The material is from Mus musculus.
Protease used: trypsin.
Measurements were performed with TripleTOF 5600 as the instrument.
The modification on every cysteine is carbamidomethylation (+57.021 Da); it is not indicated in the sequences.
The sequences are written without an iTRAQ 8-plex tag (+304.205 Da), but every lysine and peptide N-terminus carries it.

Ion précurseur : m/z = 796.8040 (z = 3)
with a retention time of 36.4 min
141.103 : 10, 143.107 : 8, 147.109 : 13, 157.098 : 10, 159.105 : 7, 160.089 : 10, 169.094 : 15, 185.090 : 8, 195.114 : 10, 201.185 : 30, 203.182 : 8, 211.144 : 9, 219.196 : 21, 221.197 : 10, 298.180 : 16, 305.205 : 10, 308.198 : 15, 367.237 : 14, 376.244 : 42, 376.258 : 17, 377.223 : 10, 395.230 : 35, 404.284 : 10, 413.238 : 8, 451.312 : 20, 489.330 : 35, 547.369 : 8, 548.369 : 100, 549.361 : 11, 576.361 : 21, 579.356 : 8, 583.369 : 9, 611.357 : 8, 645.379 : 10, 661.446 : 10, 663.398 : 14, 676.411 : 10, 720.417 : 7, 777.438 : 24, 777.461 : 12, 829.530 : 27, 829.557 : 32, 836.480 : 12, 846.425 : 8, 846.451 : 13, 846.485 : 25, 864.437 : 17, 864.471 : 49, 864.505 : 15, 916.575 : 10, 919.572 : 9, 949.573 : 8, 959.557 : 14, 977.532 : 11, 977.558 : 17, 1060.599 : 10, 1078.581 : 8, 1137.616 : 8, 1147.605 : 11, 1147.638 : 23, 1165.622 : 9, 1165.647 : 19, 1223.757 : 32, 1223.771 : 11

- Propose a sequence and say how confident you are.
  #1 ALSSGGSITSPPLSPALPK, high

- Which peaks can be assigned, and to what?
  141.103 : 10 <?>, 143.107 : 8 <?>, 147.109 : 13 <?>, 157.098 : 10 <int SP-CO>, 159.105 : 7 <?>, 160.089 : 10 <?>, 169.094 : 15 <?>, 185.090 : 8 <int SP>, 195.114 : 10 <int PP>, 201.185 : 30 <?>, 203.182 : 8 <?>, 211.144 : 9 <int PL>, 219.196 : 21 <?>, 221.197 : 10 <?>, 298.180 : 16 <?>, 305.205 : 10 <?>, 308.198 : 15 <int PPL>, 367.237 : 14 <?>, 376.244 : 42 <b1+>, 376.258 : 17 <?>, 377.223 : 10 <?>, 395.230 : 35 <int SPPL>, 404.284 : 10 <?>, 413.238 : 8 <?>, 451.312 : 20 <y1+>, 489.330 : 35 <b2+>, 547.369 : 8 <?>, 548.369 : 100 <y2+>, 549.361 : 11 <?>, 576.361 : 21 <b3+>, 579.356 : 8 <?>, 583.369 : 9 <?>, 611.357 : 8 <?>, 645.379 : 10 <b4-H2O+>, 661.446 : 10 <y3+>, 663.398 : 14 <b4+>, 676.411 : 10 <?>, 720.417 : 7 <b5+>, 777.438 : 24 <b6+>, 777.461 : 12 <?>, 829.530 : 27 <?>, 829.557 : 32 <y5+>, 836.480 : 12 <a7+>, 846.425 : 8 <?>, 846.451 : 13 <b7-H2O+>, 846.485 : 25 <?>, 864.437 : 17 <?>, 864.471 : 49 <b7+>, 864.505 : 15 <?>, 916.575 : 10 <y6+>, 919.572 : 9 <?>, 949.573 : 8 <?>, 959.557 : 14 <b8-H2O+>, 977.532 : 11 <?>, 977.558 : 17 <b8+>, 1060.599 : 10 <b9-H2O+>, 1078.581 : 8 <?>, 1137.616 : 8 <?>, 1147.605 : 11 <?>, 1147.638 : 23 <b10-H2O+>, 1165.622 : 9 <?>, 1165.647 : 19 <b10+>, 1223.757 : 32 <?>, 1223.771 : 11 <y9+>

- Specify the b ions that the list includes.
  b1, b2, b3, b4, b5, b6, b7, b8 and b10.

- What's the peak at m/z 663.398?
  The ion b4+ gives the peak at m/z 663.398; it corresponds to the first 4 residues (ALSS), charge 1+.

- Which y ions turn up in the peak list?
  y1, y2, y3, y5, y6 and y9.